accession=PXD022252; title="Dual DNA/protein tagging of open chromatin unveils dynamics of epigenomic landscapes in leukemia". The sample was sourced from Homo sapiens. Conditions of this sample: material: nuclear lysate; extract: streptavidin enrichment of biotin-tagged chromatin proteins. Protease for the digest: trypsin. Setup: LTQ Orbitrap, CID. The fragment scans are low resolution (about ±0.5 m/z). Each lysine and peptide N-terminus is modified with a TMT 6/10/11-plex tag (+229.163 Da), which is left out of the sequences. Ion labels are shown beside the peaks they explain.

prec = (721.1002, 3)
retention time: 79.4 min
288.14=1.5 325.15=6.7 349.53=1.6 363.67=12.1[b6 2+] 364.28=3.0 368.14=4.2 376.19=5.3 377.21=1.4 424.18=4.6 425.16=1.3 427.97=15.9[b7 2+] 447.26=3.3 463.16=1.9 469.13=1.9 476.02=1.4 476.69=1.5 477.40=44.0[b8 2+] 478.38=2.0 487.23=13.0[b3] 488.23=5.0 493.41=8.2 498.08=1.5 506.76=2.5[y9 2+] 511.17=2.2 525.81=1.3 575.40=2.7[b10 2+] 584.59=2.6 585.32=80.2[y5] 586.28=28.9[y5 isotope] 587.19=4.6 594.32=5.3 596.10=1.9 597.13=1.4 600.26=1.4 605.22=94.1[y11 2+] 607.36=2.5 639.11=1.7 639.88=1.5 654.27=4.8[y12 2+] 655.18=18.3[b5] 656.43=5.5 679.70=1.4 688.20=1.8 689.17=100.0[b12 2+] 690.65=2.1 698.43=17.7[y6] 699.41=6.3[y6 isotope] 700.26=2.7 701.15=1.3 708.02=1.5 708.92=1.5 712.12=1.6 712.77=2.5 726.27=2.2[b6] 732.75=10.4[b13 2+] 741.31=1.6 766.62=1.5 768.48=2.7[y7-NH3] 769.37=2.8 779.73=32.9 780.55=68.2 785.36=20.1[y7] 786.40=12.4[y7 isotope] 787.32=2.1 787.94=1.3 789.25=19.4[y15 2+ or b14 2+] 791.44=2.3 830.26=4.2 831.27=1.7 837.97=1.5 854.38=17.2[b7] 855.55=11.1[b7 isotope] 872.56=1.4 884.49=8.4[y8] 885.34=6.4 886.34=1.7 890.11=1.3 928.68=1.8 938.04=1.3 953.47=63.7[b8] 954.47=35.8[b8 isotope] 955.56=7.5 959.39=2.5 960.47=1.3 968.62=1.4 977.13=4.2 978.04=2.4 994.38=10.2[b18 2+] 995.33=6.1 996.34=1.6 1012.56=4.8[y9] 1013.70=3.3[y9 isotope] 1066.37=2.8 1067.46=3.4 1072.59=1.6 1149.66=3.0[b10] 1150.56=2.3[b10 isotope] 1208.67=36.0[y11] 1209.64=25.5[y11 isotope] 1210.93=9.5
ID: GSIPAAQVPVQVSIPSLIR (prob. 99%)
Modifications: only the fixed ones; Theoretical neutral mass: 2160.2833 Da; Mass error: -2.1 ppm; Backbone bonds with an ion: 11 of 18; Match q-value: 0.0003; Precursor neutral mass: 2160.279 Da